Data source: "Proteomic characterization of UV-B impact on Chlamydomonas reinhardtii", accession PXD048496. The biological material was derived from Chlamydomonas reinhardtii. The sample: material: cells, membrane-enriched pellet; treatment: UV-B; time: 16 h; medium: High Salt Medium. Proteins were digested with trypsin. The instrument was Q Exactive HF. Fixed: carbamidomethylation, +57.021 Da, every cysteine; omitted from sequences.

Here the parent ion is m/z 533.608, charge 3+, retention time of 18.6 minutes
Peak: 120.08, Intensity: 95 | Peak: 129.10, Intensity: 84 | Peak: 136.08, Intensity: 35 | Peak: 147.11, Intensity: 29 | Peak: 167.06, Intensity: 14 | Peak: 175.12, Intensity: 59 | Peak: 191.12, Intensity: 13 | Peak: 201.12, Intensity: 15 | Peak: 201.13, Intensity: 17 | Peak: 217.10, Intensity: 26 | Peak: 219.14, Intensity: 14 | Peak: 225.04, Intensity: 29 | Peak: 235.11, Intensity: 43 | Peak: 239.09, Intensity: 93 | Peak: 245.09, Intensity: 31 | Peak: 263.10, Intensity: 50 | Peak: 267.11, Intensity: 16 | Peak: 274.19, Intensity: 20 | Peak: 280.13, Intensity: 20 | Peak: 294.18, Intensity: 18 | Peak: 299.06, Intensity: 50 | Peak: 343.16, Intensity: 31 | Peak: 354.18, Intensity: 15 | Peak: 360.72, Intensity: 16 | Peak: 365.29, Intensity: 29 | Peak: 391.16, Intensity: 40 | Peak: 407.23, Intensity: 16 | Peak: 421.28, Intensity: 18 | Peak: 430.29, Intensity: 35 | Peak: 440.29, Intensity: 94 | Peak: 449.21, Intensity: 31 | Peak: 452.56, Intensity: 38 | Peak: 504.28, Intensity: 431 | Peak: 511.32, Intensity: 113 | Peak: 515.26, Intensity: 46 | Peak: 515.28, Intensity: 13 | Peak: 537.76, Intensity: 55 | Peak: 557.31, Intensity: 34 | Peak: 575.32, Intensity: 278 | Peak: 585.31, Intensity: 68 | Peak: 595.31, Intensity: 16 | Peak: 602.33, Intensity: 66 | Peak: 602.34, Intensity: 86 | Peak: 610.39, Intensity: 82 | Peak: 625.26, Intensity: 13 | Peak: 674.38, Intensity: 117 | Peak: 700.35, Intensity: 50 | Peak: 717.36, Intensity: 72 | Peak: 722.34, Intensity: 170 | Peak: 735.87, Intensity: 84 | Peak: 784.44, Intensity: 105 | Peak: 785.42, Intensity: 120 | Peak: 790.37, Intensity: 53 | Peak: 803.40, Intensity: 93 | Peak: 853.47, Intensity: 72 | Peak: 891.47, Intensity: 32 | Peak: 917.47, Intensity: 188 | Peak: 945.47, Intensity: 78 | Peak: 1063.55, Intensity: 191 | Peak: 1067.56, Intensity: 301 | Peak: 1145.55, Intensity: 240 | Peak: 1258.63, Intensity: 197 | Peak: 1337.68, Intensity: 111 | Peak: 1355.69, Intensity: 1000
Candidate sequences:
* KDPLAEIDDGDRVR - confident, 99%
Modified residues: none
Elemental formula: C66H111N21O25
Calculated monoisotopic mass: 1597.8060 Da
Cleavages seen: 11 of 13
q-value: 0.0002
Neutral mass: 1597.802 Da
Peak labels:
- 175.12: y1
- 274.19: y2
- 430.29: y3
- 537.76: y9++
- 585.31: y5-NH3
- 602.34: y5
- 717.36: y6
- 735.87: y13++
- 945.47: y8
- 1145.55: y10
- 1258.63: y11
- 1337.68: y12-H2O
- 1355.69: y12
Probable co-eluting peptide: FDQVAPM(ox)LK (2+), giving y1 147.11, b2 263.10, b3 391.16, y3 407.23, y4 504.28, y5 575.32, y8 917.47